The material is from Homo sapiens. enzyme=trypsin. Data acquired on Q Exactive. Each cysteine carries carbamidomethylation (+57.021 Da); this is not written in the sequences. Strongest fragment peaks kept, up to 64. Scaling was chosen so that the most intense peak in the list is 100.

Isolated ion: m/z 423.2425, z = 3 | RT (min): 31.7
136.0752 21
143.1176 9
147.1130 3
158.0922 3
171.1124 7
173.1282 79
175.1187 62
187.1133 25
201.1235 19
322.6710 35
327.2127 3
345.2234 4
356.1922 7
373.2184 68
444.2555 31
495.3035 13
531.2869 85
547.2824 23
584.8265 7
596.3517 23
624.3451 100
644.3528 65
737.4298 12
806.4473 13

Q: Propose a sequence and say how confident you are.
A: VARPAQ(deam)LSAPTR - 0.99

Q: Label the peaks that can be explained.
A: 143.1176 a2, 158.0922 y1-NH3, 171.1124 b2, 173.1282 internal LS-CO, 175.1187 y1, 187.1133 y3^2, 201.1235 internal LS, 327.2127 b3, 356.1922 y3-NH3, 373.2184 y3, 444.2555 y4, 495.3035 b5, 531.2869 y5, 584.8265 y11^2, 596.3517 a6, 624.3451 b6, 737.4298 b7, 806.4473 b8-H2O

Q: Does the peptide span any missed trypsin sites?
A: It has none.

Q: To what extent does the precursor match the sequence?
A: The error is +1.0 ppm, given a calculated m/z of 423.2421.